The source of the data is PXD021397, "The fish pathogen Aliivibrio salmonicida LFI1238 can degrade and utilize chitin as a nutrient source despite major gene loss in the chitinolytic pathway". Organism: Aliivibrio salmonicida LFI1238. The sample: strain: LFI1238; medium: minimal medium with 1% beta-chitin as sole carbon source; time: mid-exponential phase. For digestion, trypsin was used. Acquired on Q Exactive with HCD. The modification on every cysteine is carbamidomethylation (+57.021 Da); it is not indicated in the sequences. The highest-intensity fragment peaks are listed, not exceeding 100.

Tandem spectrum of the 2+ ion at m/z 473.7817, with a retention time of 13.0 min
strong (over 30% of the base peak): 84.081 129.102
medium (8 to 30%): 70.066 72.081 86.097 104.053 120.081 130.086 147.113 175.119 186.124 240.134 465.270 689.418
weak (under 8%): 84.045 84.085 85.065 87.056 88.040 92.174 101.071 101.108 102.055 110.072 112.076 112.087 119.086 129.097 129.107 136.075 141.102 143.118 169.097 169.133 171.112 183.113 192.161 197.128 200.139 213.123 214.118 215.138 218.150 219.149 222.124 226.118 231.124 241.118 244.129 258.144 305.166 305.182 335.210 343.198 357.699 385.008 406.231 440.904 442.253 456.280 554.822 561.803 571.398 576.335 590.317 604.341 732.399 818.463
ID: KELGLTSAK
P(correct): 99%
Close rivals: none found
Modifications: none; Theoretical neutral mass: 945.5495 Da; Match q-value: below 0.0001; Protein's organism: Aliivibrio salmonicida; Residues the ladder does not order: G4-L5
Assigned peaks:
84.081	K-NH3 immonium
129.102	y1-H2O+
86.097	L/I immonium
147.113	y1+
130.086	y1-NH3+
689.418	y7+
465.270	precursor-NH3++
240.134	b2-H2O+
200.139	y2-H2O+
576.335	y6+
101.108	a1+
305.182	y3+
218.150	y2+
241.118	b2-NH3+
818.463	y8+
258.144	b2+
84.045	E-H2O immonium
406.231	y4+
102.055	E immonium